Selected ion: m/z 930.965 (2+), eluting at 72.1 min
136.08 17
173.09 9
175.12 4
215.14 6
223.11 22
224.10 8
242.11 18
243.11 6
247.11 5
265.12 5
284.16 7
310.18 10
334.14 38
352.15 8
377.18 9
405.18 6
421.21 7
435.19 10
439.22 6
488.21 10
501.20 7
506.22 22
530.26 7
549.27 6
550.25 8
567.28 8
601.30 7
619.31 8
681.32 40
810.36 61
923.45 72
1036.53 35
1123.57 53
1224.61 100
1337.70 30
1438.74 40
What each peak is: {"1224.61": "y10+", "923.45": "y7+", "810.36": "y6+", "1123.57": "y9+", "681.32": "y5+", "1438.74": "y12+", "334.14": "TSY-H2O internal", "1036.53": "y8+", "1337.70": "y11+", "506.22": "b5-H2O+", "242.11": "b3-H2O+", "136.08": "Y immonium", "310.18": "y2+", "173.09": "b2+", "352.15": "TSY internal", "567.28": "y4+", "550.25": "y4-NH3+", "619.31": "b6-H2O+", "421.21": "y3-H2O+", "501.20": "ENQE internal", "215.14": "TI internal", "549.27": "y4-H2O+", "439.22": "y3+", "405.18": "b4-H2O+", "243.11": "NQ internal", "265.12": "YT internal", "247.11": "YT-H2O internal"}
Best match: ATSYTITSLIENQEYK - confident
Molecular formula: C82H129N19O30; Theoretical neutral mass: 1859.9153 Da; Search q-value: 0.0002; From protein: Titin (Ttn, A2ASS6); Position in protein: 23602-23617; Species: Mus musculus; Measured neutral mass: 1859.915 Da; Order taken from the database: A1-T2, S3-Y4, Y15-K16

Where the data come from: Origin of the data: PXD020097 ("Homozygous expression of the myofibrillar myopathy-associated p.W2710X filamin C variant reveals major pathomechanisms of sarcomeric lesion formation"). Organism(s): Mus musculus. Sample details: material: soleus muscle fiber sarcoplasm, laser-microdissected; extract: tryptic digest. Proteolytic enzyme: trypsin. Run on Q Exactive.